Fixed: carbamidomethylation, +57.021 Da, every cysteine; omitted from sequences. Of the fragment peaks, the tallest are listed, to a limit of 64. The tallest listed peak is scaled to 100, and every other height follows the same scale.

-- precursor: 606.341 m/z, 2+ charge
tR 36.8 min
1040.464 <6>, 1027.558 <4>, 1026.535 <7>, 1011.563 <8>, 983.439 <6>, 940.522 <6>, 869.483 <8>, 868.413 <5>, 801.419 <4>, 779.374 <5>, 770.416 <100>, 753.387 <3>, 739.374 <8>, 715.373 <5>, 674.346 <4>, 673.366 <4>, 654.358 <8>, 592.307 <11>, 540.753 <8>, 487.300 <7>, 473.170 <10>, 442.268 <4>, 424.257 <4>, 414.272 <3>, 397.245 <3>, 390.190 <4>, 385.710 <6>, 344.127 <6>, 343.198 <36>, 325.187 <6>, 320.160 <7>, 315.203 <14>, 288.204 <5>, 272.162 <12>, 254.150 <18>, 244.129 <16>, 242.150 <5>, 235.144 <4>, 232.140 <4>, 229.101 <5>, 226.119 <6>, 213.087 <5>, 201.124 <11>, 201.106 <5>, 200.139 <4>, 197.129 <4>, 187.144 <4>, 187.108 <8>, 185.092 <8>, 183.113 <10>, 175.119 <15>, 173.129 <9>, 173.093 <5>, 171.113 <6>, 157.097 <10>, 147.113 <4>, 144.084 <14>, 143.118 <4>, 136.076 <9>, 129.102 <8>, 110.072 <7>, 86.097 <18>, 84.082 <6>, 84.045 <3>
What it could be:
1) VTAAVPGEGVVGR, 99%
Calculated mass: 1210.6670 Da
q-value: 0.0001
Protein match: histidine kinase (MXAN_3290, Q1D784)
Location: 68-80
Protein's organism: Myxococcus xanthus
Residues the ladder does not order: V1-T2, G7-E8, G9-V11
Peak identities: 84.05: imm E-H2O, 129.10: int. GV-CO, 143.12: int. AV-CO, 157.10: int. GV, 171.11: int. AV, 173.09: int. TA, 173.13: a2, 175.12: y1, 183.11: b2-H2O, 197.13: int. VP, 201.12: b2, 226.12: int. TAA-H2O, 232.14: y2, 242.15: int. AAV, 244.13: int. TAA, 254.15: b3-H2O, 272.16: b3, 315.20: a4, 325.19: b4-H2O, 343.20: b4, 385.71: y8^2, 414.27: a5, 424.26: b5-H2O, 442.27: b5, 487.30: y5, 673.37: y7, 753.39: y8-NH3, 770.42: y8, 869.48: y9, 940.52: y10, 1011.56: y11

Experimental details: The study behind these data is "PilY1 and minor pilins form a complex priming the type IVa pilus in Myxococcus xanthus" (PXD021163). The sample under study is from Myxococcus xanthus DK 1622. Sample details: strain: DK1622 derivative. The digest was prepared with trypsin. The data come from Q Exactive.